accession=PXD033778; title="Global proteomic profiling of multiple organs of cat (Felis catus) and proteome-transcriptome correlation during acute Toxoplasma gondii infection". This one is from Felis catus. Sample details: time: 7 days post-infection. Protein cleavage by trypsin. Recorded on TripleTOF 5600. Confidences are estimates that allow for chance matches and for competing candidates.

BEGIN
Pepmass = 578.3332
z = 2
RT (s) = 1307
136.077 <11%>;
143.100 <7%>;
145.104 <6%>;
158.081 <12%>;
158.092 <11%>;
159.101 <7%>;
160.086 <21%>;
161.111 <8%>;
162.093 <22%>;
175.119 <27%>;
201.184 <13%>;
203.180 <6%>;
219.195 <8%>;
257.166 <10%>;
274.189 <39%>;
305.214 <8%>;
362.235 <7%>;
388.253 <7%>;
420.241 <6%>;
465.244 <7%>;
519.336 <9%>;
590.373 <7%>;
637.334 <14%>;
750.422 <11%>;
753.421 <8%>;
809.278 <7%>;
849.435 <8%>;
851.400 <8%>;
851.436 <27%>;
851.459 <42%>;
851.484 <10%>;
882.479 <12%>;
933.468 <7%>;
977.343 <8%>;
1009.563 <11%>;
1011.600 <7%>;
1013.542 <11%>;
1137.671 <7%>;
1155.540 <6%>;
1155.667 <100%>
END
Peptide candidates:
#1 [iTRAQ8plex]-TIAYEVR | 98%
Formula: C45[13C]7H86N13[15N]O15; Intensity explained: 46%; Protein's organism: Felis catus; Stretches of unproven order: Y4-E5
Peak assignments: 136.077 is Imm-Y | 158.092 is y1-NH3 | 175.119 is y1 | 257.166 is y2-NH3 | 274.189 is y2 | 305.214 is cleaved tag | 519.336 is b2 | 590.373 is b3 | 637.334 is y5 | 750.422 is y6 | 882.479 is b5 | 1155.667 is prec